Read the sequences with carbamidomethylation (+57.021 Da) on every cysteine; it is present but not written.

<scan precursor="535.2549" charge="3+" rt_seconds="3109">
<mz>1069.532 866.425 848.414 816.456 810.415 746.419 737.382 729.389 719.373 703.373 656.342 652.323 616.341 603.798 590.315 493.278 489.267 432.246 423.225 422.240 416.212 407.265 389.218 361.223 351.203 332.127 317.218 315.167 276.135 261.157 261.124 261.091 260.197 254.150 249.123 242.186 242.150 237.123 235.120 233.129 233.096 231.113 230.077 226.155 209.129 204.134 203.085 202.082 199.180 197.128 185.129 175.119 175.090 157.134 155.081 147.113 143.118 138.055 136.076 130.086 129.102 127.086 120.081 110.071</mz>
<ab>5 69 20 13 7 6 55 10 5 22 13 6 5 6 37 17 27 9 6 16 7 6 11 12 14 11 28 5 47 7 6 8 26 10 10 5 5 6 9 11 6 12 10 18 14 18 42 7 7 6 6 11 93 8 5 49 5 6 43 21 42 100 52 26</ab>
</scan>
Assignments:
147.113,y1 +K
204.134,y2 +G
351.203,y3 +F
422.240,y4 +A
493.278,y5 +A
656.342,y6 +Y
1069.532,y10
603.798,y11^2 +H
652.323,y12^2 +P
230.077,b2 +ND
129.102,y1-18
130.086,y1-17
202.082,a2
276.135,int(AFG)
110.071,immonium H
120.081,immonium F
136.076,immonium Y
Putative IDs: {"NDAPHLDGQYAAFGK": 0.99}
Modifications: none
Formula: C71H102N20O23
Calculated mass: 1602.7427 Da
Error: +0.1 ppm
Bonds covered: 10 of 14
Protein: Peptidyl-prolyl cis-trans isomerase (GQ588_03165, A0A857DGW0)
Position in protein: 112-126
Taxon: Dehalobacter restrictus
Observed mass: 1602.743 Da
Specificity: one end was not made by the enzyme
Order taken from the database: N1-D2, L6-Q9

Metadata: The material is from Dehalobacter restrictus. The protein sample was treated with trypsin for digestion. The mass spectrometer used was Orbitrap Exploris 480, with HCD as the fragmentation method.